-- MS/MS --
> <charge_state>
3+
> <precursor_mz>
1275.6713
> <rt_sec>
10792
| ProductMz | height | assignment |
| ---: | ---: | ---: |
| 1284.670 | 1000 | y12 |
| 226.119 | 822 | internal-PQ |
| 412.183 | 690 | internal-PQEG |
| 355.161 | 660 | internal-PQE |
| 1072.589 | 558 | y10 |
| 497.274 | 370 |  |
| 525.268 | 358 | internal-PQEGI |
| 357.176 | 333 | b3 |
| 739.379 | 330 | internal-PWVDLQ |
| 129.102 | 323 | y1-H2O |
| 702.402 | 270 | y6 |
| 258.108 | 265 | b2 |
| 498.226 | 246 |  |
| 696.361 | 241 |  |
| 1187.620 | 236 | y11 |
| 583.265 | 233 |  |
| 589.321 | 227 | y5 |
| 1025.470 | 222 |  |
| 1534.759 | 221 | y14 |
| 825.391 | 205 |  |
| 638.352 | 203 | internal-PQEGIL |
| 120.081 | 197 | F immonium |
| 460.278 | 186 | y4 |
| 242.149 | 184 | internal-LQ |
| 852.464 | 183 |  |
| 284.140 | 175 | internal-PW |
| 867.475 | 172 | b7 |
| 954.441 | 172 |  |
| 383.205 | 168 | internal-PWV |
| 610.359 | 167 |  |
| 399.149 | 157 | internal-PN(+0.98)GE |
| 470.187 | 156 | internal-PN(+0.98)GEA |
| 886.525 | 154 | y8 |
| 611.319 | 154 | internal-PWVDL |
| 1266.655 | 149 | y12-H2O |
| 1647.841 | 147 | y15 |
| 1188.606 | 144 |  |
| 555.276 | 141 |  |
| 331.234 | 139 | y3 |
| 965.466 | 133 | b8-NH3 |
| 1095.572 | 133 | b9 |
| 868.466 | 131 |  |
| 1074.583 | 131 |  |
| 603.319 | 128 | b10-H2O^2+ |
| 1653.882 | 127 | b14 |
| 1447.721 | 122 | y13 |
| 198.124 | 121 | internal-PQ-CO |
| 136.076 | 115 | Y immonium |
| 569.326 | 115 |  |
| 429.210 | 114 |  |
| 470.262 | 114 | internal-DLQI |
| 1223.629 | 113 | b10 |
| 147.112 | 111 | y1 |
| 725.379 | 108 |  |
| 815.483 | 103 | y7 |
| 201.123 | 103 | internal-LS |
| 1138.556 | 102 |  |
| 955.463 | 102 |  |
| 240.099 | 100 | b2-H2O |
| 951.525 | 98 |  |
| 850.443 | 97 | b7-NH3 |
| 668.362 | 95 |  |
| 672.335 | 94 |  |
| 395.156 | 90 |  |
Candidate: QEVKPWVDLQIVAFPQEGILSYPN(+0.98)GEALLEEALK 99%
Elemental formula: C177H274N40O54; Mass error: -0.1 ppm; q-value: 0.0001; Protein match: Cytosine deaminase (codA, B4EX92); Protein positions: 141-174; Taxon: Proteus mirabilis; Measured neutral mass: 3823.992 Da; Residues the ladder does not order: Q1-E2, K4-V7, D8-L9, I11-F14, P15-I19, G25-E26, A32-L33

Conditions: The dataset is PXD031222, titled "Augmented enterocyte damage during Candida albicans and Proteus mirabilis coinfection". Organisms in this study: Candida albicans and Proteus mirabilis HI4320. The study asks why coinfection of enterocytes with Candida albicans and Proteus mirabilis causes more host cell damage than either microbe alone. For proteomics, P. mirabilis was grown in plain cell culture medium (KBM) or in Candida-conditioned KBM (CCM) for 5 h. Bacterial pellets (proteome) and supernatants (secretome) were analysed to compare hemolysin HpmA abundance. Experimental condition: strain: HI4320; medium: KBM cell culture medium; treatment: none (unconditioned medium); time: 5 h. Proteins were subjected to digestion with trypsin. Measurements were performed with Q Exactive HF as the instrument.